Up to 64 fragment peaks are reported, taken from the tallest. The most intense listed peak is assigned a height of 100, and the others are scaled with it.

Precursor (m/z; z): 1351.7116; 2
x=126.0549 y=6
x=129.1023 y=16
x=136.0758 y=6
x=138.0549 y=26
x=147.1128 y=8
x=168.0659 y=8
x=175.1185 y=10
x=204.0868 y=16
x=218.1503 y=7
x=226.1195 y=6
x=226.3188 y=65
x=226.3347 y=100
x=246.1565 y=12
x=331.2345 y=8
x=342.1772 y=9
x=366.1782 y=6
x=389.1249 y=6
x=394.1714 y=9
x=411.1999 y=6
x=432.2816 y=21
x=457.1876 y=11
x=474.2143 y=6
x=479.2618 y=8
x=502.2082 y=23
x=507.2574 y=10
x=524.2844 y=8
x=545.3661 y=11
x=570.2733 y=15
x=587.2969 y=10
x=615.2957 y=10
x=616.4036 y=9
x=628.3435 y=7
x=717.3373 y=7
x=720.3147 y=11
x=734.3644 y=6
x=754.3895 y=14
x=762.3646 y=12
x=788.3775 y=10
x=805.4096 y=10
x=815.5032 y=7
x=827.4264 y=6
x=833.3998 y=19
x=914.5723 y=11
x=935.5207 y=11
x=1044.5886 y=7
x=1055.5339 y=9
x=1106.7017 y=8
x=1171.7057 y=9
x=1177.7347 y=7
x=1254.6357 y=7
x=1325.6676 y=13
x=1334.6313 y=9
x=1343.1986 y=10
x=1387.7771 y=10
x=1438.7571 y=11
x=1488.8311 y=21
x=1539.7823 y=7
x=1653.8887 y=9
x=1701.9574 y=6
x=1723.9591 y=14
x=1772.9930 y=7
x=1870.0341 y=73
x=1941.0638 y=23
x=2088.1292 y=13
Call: LGGNC[Carbamidomethyl]IFAPANVTSEKEVQAALTLAK (confidence 99%)
Chemical formula: C118H196N32O38S | Monoisotopic mass: 2701.4109 Da | Error: -0.8 ppm | Explained intensity: 45% | Bond coverage: 18 of 25 | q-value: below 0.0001 | Order not shown by the fragments: L1-N4, N11-V12, S14-E15, K16-E17, Q19-A20
Peak identities: {"147.11": "y1", "218.15": "y2", "331.23": "y3", "432.28": "y4", "545.37": "y5", "616.40": "y6", "815.50": "y8", "914.57": "y9", "1171.71": "y11", "1387.78": "y13", "1488.83": "y14", "1701.96": "y16", "1772.99": "y17", "1870.03": "y18", "935.52": "y18++", "1941.06": "y19", "2088.13": "y20", "342.18": "b4", "502.21": "b5", "615.30": "b6", "762.36": "b7", "833.40": "b8", "129.10": "y1-H2O", "474.21": "a5", "587.30": "a6", "734.36": "a7", "805.41": "a8", "1343.20": "precursor-NH3++", "389.12": "int GGNC[Carbamidomethyl]"}

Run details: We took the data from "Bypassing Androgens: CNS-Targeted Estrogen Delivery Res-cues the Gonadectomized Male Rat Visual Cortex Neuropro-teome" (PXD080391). The sample was obtained from Rattus norvegicus. The digest was prepared with trypsin. Analysis was carried out on Orbitrap Exploris 480.